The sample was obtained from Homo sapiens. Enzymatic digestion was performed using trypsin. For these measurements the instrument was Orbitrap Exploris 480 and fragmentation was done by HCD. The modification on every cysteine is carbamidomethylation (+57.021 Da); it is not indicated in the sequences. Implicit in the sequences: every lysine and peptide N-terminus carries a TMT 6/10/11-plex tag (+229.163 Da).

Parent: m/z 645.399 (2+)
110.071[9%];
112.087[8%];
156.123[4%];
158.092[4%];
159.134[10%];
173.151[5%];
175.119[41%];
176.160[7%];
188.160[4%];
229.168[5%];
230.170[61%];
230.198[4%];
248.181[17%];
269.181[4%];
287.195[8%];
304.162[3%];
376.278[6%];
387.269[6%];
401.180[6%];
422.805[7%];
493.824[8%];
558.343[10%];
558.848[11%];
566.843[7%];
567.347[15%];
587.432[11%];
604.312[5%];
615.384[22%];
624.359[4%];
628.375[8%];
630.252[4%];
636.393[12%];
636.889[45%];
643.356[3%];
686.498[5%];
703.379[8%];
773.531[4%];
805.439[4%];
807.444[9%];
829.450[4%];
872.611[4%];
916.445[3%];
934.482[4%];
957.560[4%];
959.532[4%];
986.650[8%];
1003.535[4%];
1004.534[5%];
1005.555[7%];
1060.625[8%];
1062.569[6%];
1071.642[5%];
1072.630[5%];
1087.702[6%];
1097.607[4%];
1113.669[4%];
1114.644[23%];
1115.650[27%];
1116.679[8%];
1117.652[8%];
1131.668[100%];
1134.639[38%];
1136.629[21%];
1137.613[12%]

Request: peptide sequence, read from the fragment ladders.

The precursor m/z of 645.399 at charge 2+ translates to a neutral mass of 1288.783 Da.

y series from the C-terminal end, starting value H2O + H+ (19.018):
y1 175.119: +156.101 = R
y2 304.162: +129.043 = E
y? 604.312: +300.150 = unidentified residues
y? 703.379: +99.067 = V
Remainder from the last y ion to MH+: 586.41 = K(+229.16) with the terminal +229.16

b series read N-terminus first; origin at a proton (1.007):
b1 587.432: +586.425 = K(+229.16) with the terminal +229.16
b2 686.498: +99.066 = V
b3 773.531: +87.033 = S
b4 872.611: +99.080 = V
b5 986.650: +114.039 = N
From the last b ion up to MH+ less water: 285.13 = possibly E + R, or V + W (order not shown)

The peptide in the match is KVSVNER, at 1288.787 Da by calculation.

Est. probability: 0.98
Ions assigned:
ion	m/z
Imm-R-NH3	112.087
y1-NH3	158.092
y1	175.119
intact tag	230.170
y2	304.162
y3-NH3	401.180
b5^2	493.824
b6^2	558.343
b6^2 13C	558.848
b1	587.432
y5	604.312
precursor-H2O^2	636.393
precursor-NH3^2	636.889
b2	686.498
y6	703.379
b3	773.531
b4	872.611
b5	986.650